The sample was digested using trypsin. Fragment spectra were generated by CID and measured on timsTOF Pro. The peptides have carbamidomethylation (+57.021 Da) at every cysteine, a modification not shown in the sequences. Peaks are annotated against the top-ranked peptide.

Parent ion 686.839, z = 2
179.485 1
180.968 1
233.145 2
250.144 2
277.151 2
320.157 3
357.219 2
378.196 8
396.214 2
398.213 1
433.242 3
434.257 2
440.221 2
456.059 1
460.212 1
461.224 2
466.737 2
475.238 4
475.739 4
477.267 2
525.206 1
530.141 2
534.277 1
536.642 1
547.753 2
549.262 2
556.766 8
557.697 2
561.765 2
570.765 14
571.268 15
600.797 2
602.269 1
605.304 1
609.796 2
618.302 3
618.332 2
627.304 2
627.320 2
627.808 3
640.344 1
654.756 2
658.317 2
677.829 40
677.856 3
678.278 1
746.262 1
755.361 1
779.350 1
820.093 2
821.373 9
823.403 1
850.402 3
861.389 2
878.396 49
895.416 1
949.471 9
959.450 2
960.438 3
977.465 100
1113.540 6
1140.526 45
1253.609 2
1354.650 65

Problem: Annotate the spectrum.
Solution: 233.145 -> y2 +LT, 396.214 -> y3 +Y, 357.219 -> b3 +RTV, 658.317 -> b6 +DEG, 821.373 -> b7 +Y, 878.396 -> b8 +G, 977.465 -> b9 +V, 1140.526 -> b10 +Y, 570.765 -> b10^2, 1253.609 -> b11 +L, 627.304 -> b11^2, 378.196 -> y3-H2O, 477.267 -> y4-H2O, 959.450 -> b9-H2O, 960.438 -> b9-NH3, 561.765 -> b10-H2O^2, 618.302 -> b11-H2O^2, 850.402 -> a8, 949.471 -> a9, 677.829 -> prec-H2O^2, 277.151 -> internal YL, 320.157 -> internal YGV, 433.242 -> internal GVYL, 571.268 -> b10^2 13C

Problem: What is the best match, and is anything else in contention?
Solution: RTVDEGYGVYLT
Assignment confidence: high, 99%

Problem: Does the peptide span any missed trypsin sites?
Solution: The sequence shows 1: after R1.